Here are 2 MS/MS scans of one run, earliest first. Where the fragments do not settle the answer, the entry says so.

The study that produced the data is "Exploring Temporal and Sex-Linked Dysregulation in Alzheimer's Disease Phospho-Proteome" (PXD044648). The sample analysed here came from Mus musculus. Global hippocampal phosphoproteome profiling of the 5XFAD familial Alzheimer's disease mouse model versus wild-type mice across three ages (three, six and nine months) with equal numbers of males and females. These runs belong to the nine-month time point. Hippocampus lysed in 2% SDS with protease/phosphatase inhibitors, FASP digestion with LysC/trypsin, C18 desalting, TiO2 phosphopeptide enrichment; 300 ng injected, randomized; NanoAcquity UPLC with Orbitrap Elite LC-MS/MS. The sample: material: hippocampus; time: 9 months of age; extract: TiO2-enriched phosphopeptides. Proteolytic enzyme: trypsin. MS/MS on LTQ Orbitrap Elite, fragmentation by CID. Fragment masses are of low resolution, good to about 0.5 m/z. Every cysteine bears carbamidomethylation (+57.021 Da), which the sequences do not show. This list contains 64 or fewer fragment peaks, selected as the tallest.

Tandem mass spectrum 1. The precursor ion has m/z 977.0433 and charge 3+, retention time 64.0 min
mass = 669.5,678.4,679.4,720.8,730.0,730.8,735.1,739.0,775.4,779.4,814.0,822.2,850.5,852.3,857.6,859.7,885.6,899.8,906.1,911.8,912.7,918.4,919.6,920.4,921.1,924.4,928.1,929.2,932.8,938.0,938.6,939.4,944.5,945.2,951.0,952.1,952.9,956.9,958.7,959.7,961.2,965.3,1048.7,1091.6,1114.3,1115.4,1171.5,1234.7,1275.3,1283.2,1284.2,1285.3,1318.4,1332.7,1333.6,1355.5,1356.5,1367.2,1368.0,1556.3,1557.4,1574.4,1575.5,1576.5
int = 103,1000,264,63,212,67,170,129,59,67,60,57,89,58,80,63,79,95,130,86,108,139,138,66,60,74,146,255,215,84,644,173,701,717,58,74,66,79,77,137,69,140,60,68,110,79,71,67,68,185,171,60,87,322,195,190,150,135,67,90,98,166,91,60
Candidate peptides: {"SRTLS[+79.9663]QS[+79.9663]S[+79.9663]ESGTLPSGPPGHTMEVSC": "10%", "S[+79.9663]RTLS[+79.9663]QSS[+79.9663]ESGTLPSGPPGHTMEVSC": "5%", "S[+79.9663]RTLSQS[+79.9663]S[+79.9663]ESGTLPSGPPGHTMEVSC": "5%", "SRT[+79.9663]LS[+79.9663]QSS[+79.9663]ESGTLPSGPPGHTMEVSC": "5%", "something unlisted": "75%"}
The site of the modification is ambiguous.
Fragment matches (top candidate): {"y13-H2O++": 669.5, "y13++": 678.4, "y14++": 735.1, "b13-H3PO4++": 739.0, "y16++": 814.0, "b7-H3PO4": 822.2, "y17++": 857.6, "b16-H3PO4++": 859.7, "prec-H3PO4+++": 944.5, "y10": 1114.3, "y10 M+1": 1115.4, "y11": 1171.5, "b23++": 1283.2, "b24++": 1332.7, "y13": 1355.5, "y13 M+1": 1356.5, "b25-H2O++": 1367.2, "b13": 1574.4, "b13 M+1": 1575.5}

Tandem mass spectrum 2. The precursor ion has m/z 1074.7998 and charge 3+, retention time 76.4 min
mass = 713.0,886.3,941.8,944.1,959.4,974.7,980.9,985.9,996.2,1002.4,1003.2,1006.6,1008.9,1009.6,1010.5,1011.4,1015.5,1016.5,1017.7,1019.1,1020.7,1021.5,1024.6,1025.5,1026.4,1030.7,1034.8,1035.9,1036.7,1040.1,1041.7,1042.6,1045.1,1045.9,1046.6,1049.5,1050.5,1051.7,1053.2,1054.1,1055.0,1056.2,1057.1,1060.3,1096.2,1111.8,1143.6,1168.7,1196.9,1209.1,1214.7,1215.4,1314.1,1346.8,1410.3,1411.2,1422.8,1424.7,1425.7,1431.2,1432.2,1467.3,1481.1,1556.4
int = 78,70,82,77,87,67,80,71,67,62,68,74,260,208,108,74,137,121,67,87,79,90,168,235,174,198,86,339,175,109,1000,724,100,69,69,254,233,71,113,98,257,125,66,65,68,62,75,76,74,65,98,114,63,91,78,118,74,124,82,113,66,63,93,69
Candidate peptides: {"S[+79.9663]VVNS[+79.9663]PHHSTQSDTCPLAQEEILEINR isolated at M+1": "15%", "SVVNS[+79.9663]PHHS[+79.9663]TQSDTCPLAQEEILEINR isolated at M+1": "15%", "SVVNS[+79.9663]PHHSTQS[+79.9663]DTCPLAQEEILEINR isolated at M+1": "15%", "SVVNS[+79.9663]PHHST[+79.9663]QSDTCPLAQEEILEINR isolated at M+1": "10%", "something unlisted": "45%"}
The site of the modification is ambiguous.
Fragment matches (top candidate): {"y12++": 713.0, "y7": 886.3, "y17++": 1008.9, "y8": 1015.5, "y26+++": 1019.1, "b18++": 1040.1, "prec-H3PO4+++": 1041.7, "b19-H3PO4++": 1055.0, "y9": 1143.6, "y10": 1214.7, "y12": 1424.7, "y12 M+1": 1425.7, "b25++": 1467.3}